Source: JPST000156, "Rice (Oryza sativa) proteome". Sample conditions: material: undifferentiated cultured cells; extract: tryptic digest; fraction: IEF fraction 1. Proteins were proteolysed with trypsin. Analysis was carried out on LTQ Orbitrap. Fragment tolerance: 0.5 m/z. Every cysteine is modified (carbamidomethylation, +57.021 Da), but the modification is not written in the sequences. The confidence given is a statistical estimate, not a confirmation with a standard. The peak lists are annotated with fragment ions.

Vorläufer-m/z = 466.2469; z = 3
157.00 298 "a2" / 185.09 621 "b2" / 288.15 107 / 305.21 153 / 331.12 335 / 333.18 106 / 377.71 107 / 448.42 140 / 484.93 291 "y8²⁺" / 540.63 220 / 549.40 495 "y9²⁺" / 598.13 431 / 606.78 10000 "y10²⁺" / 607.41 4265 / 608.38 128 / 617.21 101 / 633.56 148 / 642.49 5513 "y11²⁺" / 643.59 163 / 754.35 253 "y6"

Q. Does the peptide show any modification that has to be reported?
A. None to report.

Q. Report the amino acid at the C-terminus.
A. It is lysine (K).

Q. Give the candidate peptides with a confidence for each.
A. LADETIHDLLEK, probability 99%

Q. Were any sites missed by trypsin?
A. None were missed.

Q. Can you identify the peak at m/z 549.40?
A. The peak at m/z 549.40 is assigned to y9²⁺, which represents the last 9 residues (ETIHDLLEK), charge 2+.

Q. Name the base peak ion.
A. m/z 606.78 is due to y10²⁺, that is, the last 10 residues (DETIHDLLEK), charge 2+.

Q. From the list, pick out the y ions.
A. y6, y8, y9, y10 and y11.